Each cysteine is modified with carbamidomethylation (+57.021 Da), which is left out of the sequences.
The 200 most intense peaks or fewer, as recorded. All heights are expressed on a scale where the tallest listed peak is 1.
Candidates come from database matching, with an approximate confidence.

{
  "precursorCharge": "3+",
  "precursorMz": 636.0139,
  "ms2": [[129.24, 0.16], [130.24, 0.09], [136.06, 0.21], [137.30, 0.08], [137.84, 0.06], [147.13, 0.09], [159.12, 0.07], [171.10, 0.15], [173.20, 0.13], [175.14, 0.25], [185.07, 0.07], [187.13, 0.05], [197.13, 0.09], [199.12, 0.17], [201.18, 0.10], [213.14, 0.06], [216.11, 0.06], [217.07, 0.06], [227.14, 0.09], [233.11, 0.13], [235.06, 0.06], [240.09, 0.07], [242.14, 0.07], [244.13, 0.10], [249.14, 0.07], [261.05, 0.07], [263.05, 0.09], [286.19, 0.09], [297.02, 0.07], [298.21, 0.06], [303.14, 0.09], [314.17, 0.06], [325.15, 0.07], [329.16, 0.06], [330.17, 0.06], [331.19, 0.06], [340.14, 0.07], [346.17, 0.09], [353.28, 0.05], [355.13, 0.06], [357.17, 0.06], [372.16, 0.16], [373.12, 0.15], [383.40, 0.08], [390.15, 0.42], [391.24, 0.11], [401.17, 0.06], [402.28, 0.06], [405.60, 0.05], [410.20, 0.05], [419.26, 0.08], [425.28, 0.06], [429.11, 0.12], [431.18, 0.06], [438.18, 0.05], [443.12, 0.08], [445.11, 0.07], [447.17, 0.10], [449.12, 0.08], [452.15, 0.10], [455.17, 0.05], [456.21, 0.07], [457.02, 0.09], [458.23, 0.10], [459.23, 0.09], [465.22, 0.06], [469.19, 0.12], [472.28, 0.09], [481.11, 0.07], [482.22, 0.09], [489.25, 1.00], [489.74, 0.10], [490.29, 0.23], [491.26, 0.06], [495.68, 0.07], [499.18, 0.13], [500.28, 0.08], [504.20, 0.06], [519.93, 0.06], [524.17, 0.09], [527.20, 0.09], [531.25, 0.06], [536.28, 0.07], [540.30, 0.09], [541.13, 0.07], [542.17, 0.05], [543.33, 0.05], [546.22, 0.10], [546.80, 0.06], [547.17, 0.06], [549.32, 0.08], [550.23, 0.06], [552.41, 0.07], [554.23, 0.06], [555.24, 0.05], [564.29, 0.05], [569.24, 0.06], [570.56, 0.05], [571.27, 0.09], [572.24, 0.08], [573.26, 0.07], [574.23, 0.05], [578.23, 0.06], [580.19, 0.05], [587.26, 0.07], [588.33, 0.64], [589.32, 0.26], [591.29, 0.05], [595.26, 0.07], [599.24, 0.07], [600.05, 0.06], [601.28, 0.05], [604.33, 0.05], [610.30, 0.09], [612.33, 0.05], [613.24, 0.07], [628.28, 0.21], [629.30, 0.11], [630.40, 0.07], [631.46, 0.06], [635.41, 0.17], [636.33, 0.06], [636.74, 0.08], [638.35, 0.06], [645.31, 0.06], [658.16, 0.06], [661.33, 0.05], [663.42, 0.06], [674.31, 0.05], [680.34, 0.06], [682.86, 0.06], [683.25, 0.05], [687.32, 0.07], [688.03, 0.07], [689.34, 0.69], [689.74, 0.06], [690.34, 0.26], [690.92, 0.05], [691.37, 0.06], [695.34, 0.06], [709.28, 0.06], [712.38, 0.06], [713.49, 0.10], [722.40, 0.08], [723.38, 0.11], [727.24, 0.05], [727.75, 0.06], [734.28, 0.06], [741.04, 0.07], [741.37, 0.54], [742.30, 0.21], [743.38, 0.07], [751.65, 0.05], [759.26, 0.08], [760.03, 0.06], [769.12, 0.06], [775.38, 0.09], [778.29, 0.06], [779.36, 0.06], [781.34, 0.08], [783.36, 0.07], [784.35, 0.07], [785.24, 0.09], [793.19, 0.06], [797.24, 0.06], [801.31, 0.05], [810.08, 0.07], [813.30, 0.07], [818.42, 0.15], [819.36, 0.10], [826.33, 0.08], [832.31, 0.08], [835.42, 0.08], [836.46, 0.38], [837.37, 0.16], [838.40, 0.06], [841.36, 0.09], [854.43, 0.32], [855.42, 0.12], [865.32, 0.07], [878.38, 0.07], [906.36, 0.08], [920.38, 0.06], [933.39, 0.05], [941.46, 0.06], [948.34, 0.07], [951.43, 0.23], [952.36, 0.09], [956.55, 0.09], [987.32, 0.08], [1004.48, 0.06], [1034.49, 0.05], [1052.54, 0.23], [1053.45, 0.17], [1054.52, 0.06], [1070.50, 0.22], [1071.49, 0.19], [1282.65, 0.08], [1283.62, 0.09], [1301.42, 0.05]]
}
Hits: {"KQLEELLTDFTVVSQR": 0.99}
Error: -0.5 ppm; From protein: RuBisCO accumulation factor 1 (raf1, Q10XM9); Species: Trichodesmium erythraeum; Residues the ladder does not order: K1-Q2, L3-E4
Peaks accounted for: 129.24 b2++, 175.14 y1, 303.14 y2, 372.16 y3-H2O, 390.15 y3, 391.24 y3 M+1, 469.19 b8-H2O++, 482.22 b4-NH3, 489.25 y4, 499.18 b4, 571.27 y5-NH3, 588.33 y5, 589.32 y5 M+1, 610.30 b5-H2O, 628.28 b5, 629.30 b5 M+1, 689.34 y6, 723.38 b6-H2O, 741.37 b6, 742.30 b6 M+1, 818.42 y7-H2O, 836.46 y7, 837.37 y7 M+1, 854.43 b7, 855.42 b7 M+1, 951.43 y8, 952.36 y8 M+1, 1052.54 y9, 1053.45 y9 M+1, 1070.50 b9, 1071.49 b9 M+1

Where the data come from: The sample material stems from Trichodesmium erythraeum IMS101. Conditions of this sample: strain: IMS101. Enzyme used for proteolysis: trypsin. Instrument used: Orbitrap Fusion. Fragment m/z values are accurate only to about 0.5.